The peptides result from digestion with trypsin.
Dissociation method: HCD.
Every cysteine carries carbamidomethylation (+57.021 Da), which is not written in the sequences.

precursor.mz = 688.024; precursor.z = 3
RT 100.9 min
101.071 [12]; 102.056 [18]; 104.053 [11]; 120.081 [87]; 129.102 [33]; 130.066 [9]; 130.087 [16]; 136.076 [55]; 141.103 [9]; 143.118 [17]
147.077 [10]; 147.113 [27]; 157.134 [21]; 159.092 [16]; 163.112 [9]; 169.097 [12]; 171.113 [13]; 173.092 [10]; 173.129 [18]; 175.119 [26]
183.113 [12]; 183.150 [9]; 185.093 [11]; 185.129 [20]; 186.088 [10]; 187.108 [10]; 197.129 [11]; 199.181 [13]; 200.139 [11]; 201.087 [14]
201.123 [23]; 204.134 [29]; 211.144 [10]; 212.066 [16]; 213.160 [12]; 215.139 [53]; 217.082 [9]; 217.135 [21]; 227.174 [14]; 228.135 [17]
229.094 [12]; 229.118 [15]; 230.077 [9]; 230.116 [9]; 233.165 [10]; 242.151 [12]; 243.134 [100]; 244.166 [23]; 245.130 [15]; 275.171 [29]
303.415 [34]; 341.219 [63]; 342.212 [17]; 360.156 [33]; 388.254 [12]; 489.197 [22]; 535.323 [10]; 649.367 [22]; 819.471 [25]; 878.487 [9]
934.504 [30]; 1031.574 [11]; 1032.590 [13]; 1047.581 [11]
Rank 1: LEVPFDEANLDGLNFLAGK
Reliability: secure, 99%
PTMs: none; Molecular formula: C94H144N22O30; Cleavages seen: 10 of 18; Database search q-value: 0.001; Neutral mass: 2061.050 Da
Marked peaks: 243.134 [b2]; 120.081 [immonium F]; 215.139 [a2]; 360.156 [PFD internal]; 129.102 [y1-H2O]; 934.504 [y9]; 204.134 [y2]; 275.171 [y3]; 147.113 [y1]; 819.471 [y8]; 489.197 [PFDE internal]; 649.367 [y6]; 102.056 [immonium E]; 130.087 [y1-NH3]; 242.151 [LAG internal]; 388.254 [y4]; 1047.581 [y10]; 535.323 [y5]; 187.108 [y2-NH3]